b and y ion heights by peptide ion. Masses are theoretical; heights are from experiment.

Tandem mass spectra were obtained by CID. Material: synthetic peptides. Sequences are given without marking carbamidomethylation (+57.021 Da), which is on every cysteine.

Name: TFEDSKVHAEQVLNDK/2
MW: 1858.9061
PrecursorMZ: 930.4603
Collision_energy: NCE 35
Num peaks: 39
376.183 8 y3
378.166 5 b3
472.727 4 b8^2
489.267 14 y4
493.193 4 b4
508.246 2 b9^2
572.767 2 b10^2
576.804 4 y10^2
580.225 10 b5
588.335 11 y5
636.796 5 b11^2
640.852 4 y11^2
684.367 43 y12^2
686.331 10 b12^2
708.320 14 b6
716.394 13 y6
741.881 27 y13^2
742.873 8 b13^2
799.894 25 b14^2
806.402 16 y14^2
807.388 51 b7
845.436 25 y7
857.408 76 b15^2
879.936 6 y15^2
916.473 43 y8
944.447 23 b8
1015.484 17 b9
1053.532 100 y9
1144.527 20 b10
1152.601 45 y10
1272.585 17 b11
1280.696 11 y11
1367.728 8 y12
1371.654 25 b12
1482.755 4 y13
1484.738 31 b13
1598.781 8 b14
1611.797 4 y14
1713.808 5 b15

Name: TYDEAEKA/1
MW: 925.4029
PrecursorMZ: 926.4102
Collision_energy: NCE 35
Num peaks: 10
347.193 14 y3
380.145 26 b3
418.230 18 y4
509.188 20 b4
547.272 39 y5
580.225 29 b5
662.299 35 y6
709.268 100 b6
825.362 9 y7
837.362 76 b7

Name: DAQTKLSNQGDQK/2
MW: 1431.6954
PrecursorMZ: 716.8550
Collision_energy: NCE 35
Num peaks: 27
275.171 33 y2
315.130 8 b3
329.182 2 b6^2
372.698 1 b7^2
390.198 10 y3
416.178 17 b4
429.719 2 b8^2
447.220 63 y4
509.270 3 y9^2
522.259 1 b10^2
544.273 6 b5
559.794 25 y10^2
575.278 28 y5
579.773 1 b11^2
623.823 19 y11^2
643.802 9 b12^2
657.357 3 b6
659.341 100 y12^2
689.321 10 y6
776.353 33 y7
858.432 19 b8
986.490 30 b9
1017.532 41 y9
1043.512 8 b10
1118.580 41 y10
1158.539 58 b11
1286.597 14 b12

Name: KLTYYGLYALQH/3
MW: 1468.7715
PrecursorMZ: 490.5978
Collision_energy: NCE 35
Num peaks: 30
156.077 4 y1
234.632 17 y4^2
242.186 2 b2
284.135 7 y2
316.164 98 y5^2
335.184 1 b5^2
343.234 4 b3
363.695 15 b6^2
372.706 13 y6^2
397.219 65 y3
401.216 8 y7^2
420.237 69 b7^2
468.257 100 y4
482.748 17 y8^2
501.768 29 b8^2
506.297 5 b4
537.287 75 b9^2
564.280 2 y9^2
593.829 22 b10^2
614.803 4 y10^2
631.320 99 y5
657.858 9 b11^2
669.361 8 b5
671.346 4 y11^2
726.382 56 b6
744.404 4 y6
801.425 4 y7
839.466 73 b7
1002.529 9 b8
1073.567 3 b9